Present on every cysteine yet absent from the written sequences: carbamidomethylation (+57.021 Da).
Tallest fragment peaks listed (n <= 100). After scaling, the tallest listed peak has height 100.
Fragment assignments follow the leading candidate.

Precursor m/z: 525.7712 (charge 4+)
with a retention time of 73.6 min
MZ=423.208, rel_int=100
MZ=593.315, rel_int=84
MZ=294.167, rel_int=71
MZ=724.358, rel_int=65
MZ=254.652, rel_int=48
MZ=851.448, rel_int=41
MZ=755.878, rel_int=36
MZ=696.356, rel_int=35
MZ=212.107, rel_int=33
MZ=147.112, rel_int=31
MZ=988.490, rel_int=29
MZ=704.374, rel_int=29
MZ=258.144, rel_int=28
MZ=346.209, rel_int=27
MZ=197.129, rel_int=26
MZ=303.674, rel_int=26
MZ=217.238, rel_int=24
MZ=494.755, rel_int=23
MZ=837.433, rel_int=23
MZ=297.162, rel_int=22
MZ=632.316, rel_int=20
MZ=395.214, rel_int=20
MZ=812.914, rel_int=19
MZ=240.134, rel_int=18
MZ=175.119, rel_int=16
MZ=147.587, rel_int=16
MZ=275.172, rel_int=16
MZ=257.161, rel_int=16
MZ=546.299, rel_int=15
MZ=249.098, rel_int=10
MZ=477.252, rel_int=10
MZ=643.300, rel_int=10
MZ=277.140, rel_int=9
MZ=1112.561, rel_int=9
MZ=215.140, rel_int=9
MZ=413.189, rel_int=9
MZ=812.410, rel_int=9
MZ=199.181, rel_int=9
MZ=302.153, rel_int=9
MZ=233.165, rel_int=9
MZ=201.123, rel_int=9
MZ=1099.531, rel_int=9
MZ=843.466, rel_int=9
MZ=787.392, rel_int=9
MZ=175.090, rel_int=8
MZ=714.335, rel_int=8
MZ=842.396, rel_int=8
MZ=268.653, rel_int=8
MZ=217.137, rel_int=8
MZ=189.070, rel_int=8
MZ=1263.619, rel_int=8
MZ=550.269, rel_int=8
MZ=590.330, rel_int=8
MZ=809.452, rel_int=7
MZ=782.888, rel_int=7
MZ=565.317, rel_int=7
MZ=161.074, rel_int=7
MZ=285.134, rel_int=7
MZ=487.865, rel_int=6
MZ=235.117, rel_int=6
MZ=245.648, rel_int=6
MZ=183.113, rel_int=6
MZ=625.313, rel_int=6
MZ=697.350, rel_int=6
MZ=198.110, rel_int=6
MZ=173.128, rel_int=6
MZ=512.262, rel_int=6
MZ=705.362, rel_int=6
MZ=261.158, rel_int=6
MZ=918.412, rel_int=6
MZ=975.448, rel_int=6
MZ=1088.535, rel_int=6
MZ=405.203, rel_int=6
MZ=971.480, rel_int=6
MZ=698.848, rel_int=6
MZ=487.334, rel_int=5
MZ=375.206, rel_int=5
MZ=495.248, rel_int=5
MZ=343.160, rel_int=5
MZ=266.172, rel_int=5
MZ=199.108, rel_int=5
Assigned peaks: y1 at 147.112; b2++ at 147.587; int. GM-CO at 161.074; int. GM at 189.070; b3++ at 212.107; int. IF-CO at 233.165; y2-H2O at 257.161; y2-NH3 at 258.144; int. IF at 261.158; a2 at 266.172; b4++ at 268.653; y2 at 275.172; b2-NH3 at 277.140; int. HF at 285.134; b2 at 294.167; b5++ at 297.162; int. IGM at 302.153; y3 at 346.209; a3 at 395.214; b3-H2O at 405.203; b3 at 423.208; y4 at 477.252; y8++ at 494.755; int. HFNL at 512.262; y9-NH3++ at 550.269; a5 at 565.317; y5 at 590.330; b5 at 593.315; b10++ at 625.313; y10++ at 632.316; a6 at 696.356; b11++ at 698.848; y6 at 704.374; b6 at 724.358; b12++ at 755.878; y13++ at 782.888; b13++ at 812.410; b7 at 837.433; y7 at 851.448; y8-NH3 at 971.480; y8 at 988.490; y9-NH3 at 1099.531; b9 at 1112.561; y10 at 1263.619
Peptide matches:
* RHEIGMIFQHFNLMAQK | 0.99
Modified residues: none
Molecular formula: C94H146N28O23S2
Cleavages seen: 14 of 16
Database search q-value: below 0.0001
Protein match: Methionine import ATP-binding protein MetN (metN, Q93DA2)
Organism: Streptococcus mutans
Neutral mass: 2099.056 Da
Residues the ladder does not order: R1-H2, F8-Q9

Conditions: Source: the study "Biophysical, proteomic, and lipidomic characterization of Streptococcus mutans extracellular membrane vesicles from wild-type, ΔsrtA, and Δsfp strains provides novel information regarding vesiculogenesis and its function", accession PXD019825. The origin of the sample is Streptococcus mutans serotype C. Peptides were generated by digestion with trypsin. Note that the instrument was Q Exactive HF.